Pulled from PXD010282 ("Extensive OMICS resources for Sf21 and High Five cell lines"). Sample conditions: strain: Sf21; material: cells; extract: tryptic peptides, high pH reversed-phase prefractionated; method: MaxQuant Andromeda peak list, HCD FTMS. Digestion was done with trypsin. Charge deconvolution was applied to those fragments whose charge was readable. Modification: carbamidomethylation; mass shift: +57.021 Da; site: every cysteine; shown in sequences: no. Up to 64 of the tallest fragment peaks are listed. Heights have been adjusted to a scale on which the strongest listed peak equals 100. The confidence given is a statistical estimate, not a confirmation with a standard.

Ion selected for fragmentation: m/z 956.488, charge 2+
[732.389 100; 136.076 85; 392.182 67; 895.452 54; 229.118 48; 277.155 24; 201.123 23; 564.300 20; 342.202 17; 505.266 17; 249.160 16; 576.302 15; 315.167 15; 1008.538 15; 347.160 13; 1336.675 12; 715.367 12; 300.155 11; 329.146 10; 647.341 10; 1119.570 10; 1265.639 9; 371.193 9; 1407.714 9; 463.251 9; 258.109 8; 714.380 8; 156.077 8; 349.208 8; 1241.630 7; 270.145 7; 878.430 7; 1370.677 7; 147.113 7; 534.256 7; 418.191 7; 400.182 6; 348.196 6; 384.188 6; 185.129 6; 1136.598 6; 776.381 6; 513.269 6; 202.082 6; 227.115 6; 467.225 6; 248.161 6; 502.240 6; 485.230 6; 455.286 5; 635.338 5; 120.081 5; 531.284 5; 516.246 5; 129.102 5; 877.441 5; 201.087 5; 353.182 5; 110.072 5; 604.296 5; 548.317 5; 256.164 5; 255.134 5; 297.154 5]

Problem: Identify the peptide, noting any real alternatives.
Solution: DLYLAAEQIYPATNTTK
Est. probability: 0.99
Next best: none in contention

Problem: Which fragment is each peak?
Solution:
y1-H2O 129.102
Imm-Y 136.076
y1 147.113
int LA 185.129
int AE 201.087
a2 201.123
b2 229.118
y2 248.161
int LY-CO 249.160
int LAA 256.164
int EQ 258.109
int PAT 270.145
int LY 277.155
int AEQ 329.146
y3 349.208
int EQI-H2O 353.182
int EQI 371.193
int PATN 384.188
b3 392.182
int AAEQ 400.182
int TNTT 418.191
y4 463.251
b4 505.266
int EQIY 534.256
y5 564.300
b5 576.302
y6 635.338
b6 647.341
y7-H2O 714.380
y7-NH3 715.367
y7 732.389
b7 776.381
y8-H2O 877.441
y8-NH3 878.430
y8 895.452
y9 1008.538
y10-NH3 1119.570
y10 1136.598
y11 1265.639
y12 1336.675
y13 1407.714

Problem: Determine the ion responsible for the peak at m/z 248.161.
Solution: mz=248.161; ion=y2; description=the last 2 residues (TK), charge 1+

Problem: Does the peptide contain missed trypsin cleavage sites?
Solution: No.

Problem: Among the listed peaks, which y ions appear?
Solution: y1, y2, y3, y4, y5, y6, y7, y8, y9, y10, y11, y12 and y13.

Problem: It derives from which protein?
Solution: Beta-arrestin-1 isoform X1 (LOC118269428, A0A9R0DWP7, Spodoptera frugiperda), residues 85 to 101.